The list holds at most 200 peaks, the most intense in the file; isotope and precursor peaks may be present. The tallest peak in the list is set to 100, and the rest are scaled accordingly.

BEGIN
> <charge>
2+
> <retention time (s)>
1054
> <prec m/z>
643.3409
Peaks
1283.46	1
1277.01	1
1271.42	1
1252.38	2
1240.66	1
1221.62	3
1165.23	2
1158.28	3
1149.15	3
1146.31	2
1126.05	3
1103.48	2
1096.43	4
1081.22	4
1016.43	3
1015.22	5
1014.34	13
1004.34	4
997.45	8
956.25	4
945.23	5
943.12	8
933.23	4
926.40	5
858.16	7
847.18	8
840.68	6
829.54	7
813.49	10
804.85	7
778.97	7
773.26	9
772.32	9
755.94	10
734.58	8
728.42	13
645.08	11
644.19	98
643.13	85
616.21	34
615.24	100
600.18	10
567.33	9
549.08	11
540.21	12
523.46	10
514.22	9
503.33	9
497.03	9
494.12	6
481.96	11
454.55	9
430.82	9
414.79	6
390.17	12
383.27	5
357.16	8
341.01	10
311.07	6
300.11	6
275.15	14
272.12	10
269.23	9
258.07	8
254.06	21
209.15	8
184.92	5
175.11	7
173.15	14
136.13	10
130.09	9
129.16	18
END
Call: ATVANTIPQDQK [confident]
PTMs: none | Elemental formula: C54H92N16O20 | Calculated monoisotopic mass: 1284.6674 Da | Bonds covered: 7 of 11 | Measured neutral mass: 1284.667 Da | Stretches of unproven order: A1-T2, A4-N5, P8-Q9, Q11-K12
Identified fragments: {"275.15": "y2", "390.17": "y3", "615.24": "y5", "728.42": "y6", "829.54": "y7", "1014.34": "y9", "173.15": "b2", "272.12": "b3", "129.16": "y1-H2O", "258.07": "y2-NH3", "926.40": "y8-NH3", "997.45": "y9-NH3", "254.06": "b3-H2O", "540.21": "b6-H2O", "616.21": "y5 iso1", "1015.22": "y9 iso1"}

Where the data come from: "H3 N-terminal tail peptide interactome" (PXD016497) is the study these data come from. The specimen is from Xenopus laevis. Sample conditions: material: egg extract; extract: biotinylated H3.3 N-terminal tail peptide pull-down, streptavidin beads. The proteins underwent trypsin digestion. Peptides were fragmented with HCD and the spectra were recorded on Orbitrap Fusion. Fragment m/z values are accurate only to about 0.5.